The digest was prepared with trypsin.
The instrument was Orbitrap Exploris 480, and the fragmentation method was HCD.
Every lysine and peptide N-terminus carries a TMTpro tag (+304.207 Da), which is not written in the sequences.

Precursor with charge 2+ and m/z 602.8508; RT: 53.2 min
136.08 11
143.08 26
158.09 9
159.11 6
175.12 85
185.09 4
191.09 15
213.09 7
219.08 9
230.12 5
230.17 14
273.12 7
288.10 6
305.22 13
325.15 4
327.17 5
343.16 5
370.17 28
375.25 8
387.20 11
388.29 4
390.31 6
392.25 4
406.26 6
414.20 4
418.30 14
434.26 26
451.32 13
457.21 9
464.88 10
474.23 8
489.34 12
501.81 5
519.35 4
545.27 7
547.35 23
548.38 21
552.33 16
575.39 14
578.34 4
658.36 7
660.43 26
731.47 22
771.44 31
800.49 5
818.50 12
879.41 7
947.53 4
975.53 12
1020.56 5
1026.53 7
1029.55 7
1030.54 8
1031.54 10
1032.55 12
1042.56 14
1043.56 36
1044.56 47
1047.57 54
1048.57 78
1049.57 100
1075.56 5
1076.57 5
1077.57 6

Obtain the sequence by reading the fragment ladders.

Precursor m/z = 602.8508, charge = 2+, neutral mass = 1203.687 Da.

We read the y series from the C-terminus, starting from water plus a proton (19.018):
y1 175.12: +156.10 = R
y3 387.20: +212.08 = tentatively D + P, order unknown
y4 474.23: +87.03 = S
y5 545.27: +71.04 = A
y6 658.36: +113.09 = L/I
y7 771.44: +113.08 = L/I
Going from the last y ion to the whole peptide (MH+): 433.25 = E with the terminal +304.21

For the b series, read from the N-terminus and start from a proton (1.007):
b1 434.26: +433.25 = E with the terminal +304.21
b2 547.35: +113.09 = L/I
b3 660.43: +113.08 = L/I
b4 731.47: +71.04 = A
b5 818.50: +87.03 = S
Subtract the last b ion from the whole peptide (MH+, less water): 368.18 = an unresolved gap

Sequence with mass gaps: ELLAS<212.08>R. Any L could be I.

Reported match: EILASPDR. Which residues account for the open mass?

212.08: PD, 212.080 by calculation
Its calculated mass is 1203.678 Da, and the precursor gives 1203.687.

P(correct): 99%
Explained peaks: {"y1": 175.12, "y3": 387.20, "y4": 474.23, "y5": 545.27, "y6": 658.36, "y7": 771.44, "b1": 434.26, "b2": 547.35, "b3": 660.43, "b4": 731.47, "b5": 818.50, "y1-NH3": 158.09, "y2-NH3": 273.12, "y3-NH3": 370.17, "y4-NH3": 457.21, "b5-H2O": 800.49, "a1": 406.26, "a2": 519.35, "cleaved tag": 305.22}